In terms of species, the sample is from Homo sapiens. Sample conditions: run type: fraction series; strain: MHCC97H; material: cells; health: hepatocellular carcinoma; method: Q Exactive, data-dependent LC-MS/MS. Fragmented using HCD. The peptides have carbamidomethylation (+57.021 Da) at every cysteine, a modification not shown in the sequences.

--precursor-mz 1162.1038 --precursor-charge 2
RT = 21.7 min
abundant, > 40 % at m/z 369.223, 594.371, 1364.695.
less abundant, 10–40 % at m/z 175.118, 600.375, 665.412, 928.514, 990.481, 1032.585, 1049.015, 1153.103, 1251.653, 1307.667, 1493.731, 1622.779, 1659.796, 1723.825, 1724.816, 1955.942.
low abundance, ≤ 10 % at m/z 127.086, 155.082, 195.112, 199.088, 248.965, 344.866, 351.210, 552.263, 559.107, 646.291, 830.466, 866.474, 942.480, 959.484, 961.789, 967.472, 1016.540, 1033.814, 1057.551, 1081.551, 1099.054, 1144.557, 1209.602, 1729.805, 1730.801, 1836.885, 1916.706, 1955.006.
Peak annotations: 175.118 = y1, 195.112 = internal-PP, 351.210 = y3-H2O, 369.223 = y3, 594.371 = y5, 600.375 = b6, 665.412 = y6, 830.466 = b8, 942.480 = b9-NH3, 959.484 = b9, 1016.540 = b10, 1153.103 = p-H2O²⁺, 1307.667 = y16, 1364.695 = y17, 1493.731 = y18, 1622.779 = y19, 1723.825 = y20, 1724.816 = y20 M+1, 1729.805 = b21, 1730.801 = b21 M+1, 1836.885 = y21, 1955.006 = b23
Possible peptides:
1. KVASTLTEEGGGGGGGGGSVAPKPPR - 90%
Chemical formula: C97H163N31O35; Theoretical neutral mass: 2322.1928 Da; Bonds covered: 10 of 25; From protein: Zinc finger protein 384 (ZNF384, Q8TF68); Position in protein: 167-192; Protein's organism: Homo sapiens; Precursor neutral mass: 2322.193 Da; Residues whose order the peaks leave open: K1-T5, G11-V20, P22-K23